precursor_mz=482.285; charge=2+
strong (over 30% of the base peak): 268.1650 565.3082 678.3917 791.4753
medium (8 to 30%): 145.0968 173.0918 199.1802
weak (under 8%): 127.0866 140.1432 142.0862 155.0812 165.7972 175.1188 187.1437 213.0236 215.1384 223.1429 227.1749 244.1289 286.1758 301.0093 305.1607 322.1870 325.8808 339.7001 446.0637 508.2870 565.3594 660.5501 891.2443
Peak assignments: {"a2": 145.10, "b2-18": 155.08, "b2": 173.09, "y1": 175.12, "int TL-28": 187.14, "int LL-28": 199.18, "int TL": 215.14, "int LL": 227.17, "int GK(+58.01)": 244.13, "b3-18": 268.17, "b3": 286.18, "y2-17": 305.16, "y2": 322.19, "y5^2": 339.70, "y3": 508.29, "y4": 565.31, "y5": 678.39, "y6": 791.48}
Best candidate: ATLLGK(+58.01)FR [75%]
Neutral mass: 962.555 Da

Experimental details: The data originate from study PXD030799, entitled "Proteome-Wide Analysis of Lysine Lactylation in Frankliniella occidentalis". Taxonomy: Frankliniella sp. BIOUG14947-G11. Survey of lysine lactylation across the proteome of the western flower thrips, a vector of plant viruses. Whole thrips proteins were digested and lactylated peptides were enriched with an anti-lactyllysine antibody; there are no experimental groups. Digestion of the proteins employed trypsin. Instrument: Q Exactive HF; fragmentation: HCD.